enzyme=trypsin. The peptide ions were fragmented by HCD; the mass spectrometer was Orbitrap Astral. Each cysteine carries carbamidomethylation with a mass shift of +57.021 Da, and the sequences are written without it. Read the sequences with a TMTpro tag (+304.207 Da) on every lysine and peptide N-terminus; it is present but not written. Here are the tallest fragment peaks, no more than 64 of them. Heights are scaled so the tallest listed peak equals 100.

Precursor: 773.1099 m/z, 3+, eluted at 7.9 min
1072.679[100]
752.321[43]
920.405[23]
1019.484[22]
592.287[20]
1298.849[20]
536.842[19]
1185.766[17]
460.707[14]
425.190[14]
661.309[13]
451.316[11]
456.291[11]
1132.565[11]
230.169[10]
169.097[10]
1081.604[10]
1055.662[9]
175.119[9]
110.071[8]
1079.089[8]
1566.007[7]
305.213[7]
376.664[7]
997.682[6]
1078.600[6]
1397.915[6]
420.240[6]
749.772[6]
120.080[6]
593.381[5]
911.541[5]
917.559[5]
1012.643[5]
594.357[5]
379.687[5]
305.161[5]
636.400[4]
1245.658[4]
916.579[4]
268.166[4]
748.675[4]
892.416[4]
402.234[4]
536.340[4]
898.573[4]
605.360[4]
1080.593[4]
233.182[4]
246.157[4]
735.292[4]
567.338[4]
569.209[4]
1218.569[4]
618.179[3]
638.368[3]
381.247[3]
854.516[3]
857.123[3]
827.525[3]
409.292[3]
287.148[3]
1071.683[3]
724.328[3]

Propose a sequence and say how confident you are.
DGDCPAVLIPSKPLAR (almost certain, 99%)

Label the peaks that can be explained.
1072.679: y7, 752.321: b4, 920.405: b6, 1019.484: b7, 592.287: b3, 1298.849: y9, 536.842: y7^2, 1185.766: y8, 456.291: y4, 1132.565: b8, 169.097: int(PA), 1055.662: y7-17, 175.119: y1, 1566.007: y12, 305.213: intact tag, 1397.915: y10, 420.240: b1, 593.381: y8^2, 1245.658: b9, 268.166: int(PAV), 892.416: a6, 898.573: int(PSKPLA), 246.157: y2, 381.247: int(PAVL), 854.516: y13-18^2, 827.525: int(PSKPL), 724.328: a4

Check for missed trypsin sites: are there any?
None were missed.